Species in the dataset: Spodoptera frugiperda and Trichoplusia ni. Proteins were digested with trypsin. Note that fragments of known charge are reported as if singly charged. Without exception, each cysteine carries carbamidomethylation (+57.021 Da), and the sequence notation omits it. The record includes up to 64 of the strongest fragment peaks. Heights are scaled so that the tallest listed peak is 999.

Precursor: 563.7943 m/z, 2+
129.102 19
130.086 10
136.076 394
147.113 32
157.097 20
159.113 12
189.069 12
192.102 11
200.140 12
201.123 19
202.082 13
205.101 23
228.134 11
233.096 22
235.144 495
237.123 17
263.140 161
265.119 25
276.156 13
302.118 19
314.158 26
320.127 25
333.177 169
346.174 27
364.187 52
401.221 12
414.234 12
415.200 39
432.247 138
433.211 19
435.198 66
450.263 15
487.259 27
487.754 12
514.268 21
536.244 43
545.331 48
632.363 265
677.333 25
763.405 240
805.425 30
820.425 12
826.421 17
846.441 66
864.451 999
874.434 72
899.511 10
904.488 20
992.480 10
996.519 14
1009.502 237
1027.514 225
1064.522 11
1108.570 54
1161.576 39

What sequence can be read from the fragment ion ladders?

The precursor m/z of 563.7943 at charge 2+ translates to a neutral mass of 1125.574 Da.

y ladder as read from the C-terminus, with water plus a proton (19.018) as the base:
y1 147.113: +128.095 = K
y2 276.156: +129.043 = E
y3 333.177: +57.021 = G
y4 432.247: +99.070 = V
y5 545.331: +113.084 = L/I
y6 632.363: +87.032 = S
y7 763.405: +131.042 = M
y8 864.451: +101.046 = T
y9 1027.514: +163.063 = Y
MH+ - last y ion: 99.07 = V

Starting from a proton (1.007), the b series reads from the N-terminus:
b2 263.140: +262.133 = possibly V + Y
b3 364.187: +101.047 = T

The matching sequence is VYTMSIVGEK, which has a calculated mass of 1125.574 Da. Note that the steps do not separate L from I.

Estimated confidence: firm, 99%
Fragment matches: 147.113 y1 +K; 276.156 y2 +E; 333.177 y3 +G; 432.247 y4 +V; 545.331 y5 +I; 632.363 y6 +S; 763.405 y7 +M; 864.451 y8 +T; 1027.514 y9 +Y; 263.140 b2 +VY; 364.187 b3 +T; 129.102 y1-H2O; 130.086 y1-NH3; 414.234 y4-H2O; 846.441 y8-H2O; 1009.502 y9-H2O; 346.174 b3-H2O; 677.333 b6-H2O; 235.144 a2; 157.097 int. VG; 201.123 int. SI; 205.101 int. TM-CO; 233.096 int. TM; 237.123 int. YT-CO; 265.119 int. YT; 302.118 int. TMS-H2O; 320.127 int. TMS; 433.211 int. TMSI; 136.076 immonium Y